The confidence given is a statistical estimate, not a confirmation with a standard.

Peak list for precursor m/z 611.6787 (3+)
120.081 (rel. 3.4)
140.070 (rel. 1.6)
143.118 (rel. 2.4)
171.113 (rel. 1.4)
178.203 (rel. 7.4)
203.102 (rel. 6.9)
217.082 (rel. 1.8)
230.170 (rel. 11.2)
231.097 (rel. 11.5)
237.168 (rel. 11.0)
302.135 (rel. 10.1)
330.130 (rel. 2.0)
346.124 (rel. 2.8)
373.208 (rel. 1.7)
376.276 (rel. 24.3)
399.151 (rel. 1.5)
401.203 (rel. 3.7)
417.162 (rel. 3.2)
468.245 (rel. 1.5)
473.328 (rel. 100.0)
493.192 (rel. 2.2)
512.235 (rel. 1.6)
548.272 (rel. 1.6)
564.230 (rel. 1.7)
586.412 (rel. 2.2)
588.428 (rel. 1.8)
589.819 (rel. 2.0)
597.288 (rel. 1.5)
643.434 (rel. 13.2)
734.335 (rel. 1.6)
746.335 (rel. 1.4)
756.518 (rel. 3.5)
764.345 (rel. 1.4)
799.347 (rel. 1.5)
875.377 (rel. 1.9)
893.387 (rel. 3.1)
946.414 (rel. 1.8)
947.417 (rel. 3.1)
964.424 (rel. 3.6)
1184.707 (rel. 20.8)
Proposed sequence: TEAVFSEEALIGIPK[TMT6plex] (prob. 99%)
Modified residues: a TMT 6/10/11-plex tag on K15
Error: +0.5 ppm
Intensity explained: 83%
Backbone bonds with an ion: 12 of 14
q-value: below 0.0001
Measured neutral mass: 1832.014 Da
Order taken from the database: T1-E2, S6-E7
Annotated peaks:
120.081 (rel. 3.4) (immonium F)
140.070 (rel. 1.6) (?)
143.118 (rel. 2.4) (internal AV-CO)
171.113 (rel. 1.4) (internal AV)
178.203 (rel. 7.4) (?)
203.102 (rel. 6.9) (a2)
217.082 (rel. 1.8) (internal SE)
230.170 (rel. 11.2) (intact tag)
231.097 (rel. 11.5) (b2)
237.168 (rel. 11.0) (y2 2+)
302.135 (rel. 10.1) (b3)
330.130 (rel. 2.0) (internal EEA)
346.124 (rel. 2.8) (internal SEE)
373.208 (rel. 1.7) (a4)
376.276 (rel. 24.3) (y1)
399.151 (rel. 1.5) (?)
401.203 (rel. 3.7) (b4)
417.162 (rel. 3.2) (internal SEEA)
468.245 (rel. 1.5) (?)
473.328 (rel. 100.0) (y2)
493.192 (rel. 2.2) (internal FSEE)
512.235 (rel. 1.6) (?)
548.272 (rel. 1.6) (b5)
564.230 (rel. 1.7) (?)
586.412 (rel. 2.2) (y3)
588.428 (rel. 1.8) (?)
589.819 (rel. 2.0) (?)
597.288 (rel. 1.5) (?)
643.434 (rel. 13.2) (y4)
734.335 (rel. 1.6) (?)
746.335 (rel. 1.4) (b7-H2O)
756.518 (rel. 3.5) (y5)
764.345 (rel. 1.4) (b7)
799.347 (rel. 1.5) (?)
875.377 (rel. 1.9) (b8-H2O)
893.387 (rel. 3.1) (b8)
946.414 (rel. 1.8) (b9-H2O)
947.417 (rel. 3.1) (?)
964.424 (rel. 3.6) (b9)
1184.707 (rel. 20.8) (?)

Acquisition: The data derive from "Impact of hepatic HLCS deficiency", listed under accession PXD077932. Species of origin: Mus musculus. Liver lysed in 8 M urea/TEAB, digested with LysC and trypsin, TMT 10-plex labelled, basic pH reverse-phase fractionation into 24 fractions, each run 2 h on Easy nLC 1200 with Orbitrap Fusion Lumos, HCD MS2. The sample: run type: fraction series; material: liver; genotype: Hlcs floxed; time: 24 h fasted; tmt mix: eGFP-injected control and iCre-injected Hlcs liver knockout; fraction: 16. Proteolysis was carried out with trypsin. Which instrument and fragmentation? Orbitrap Fusion Lumos and HCD.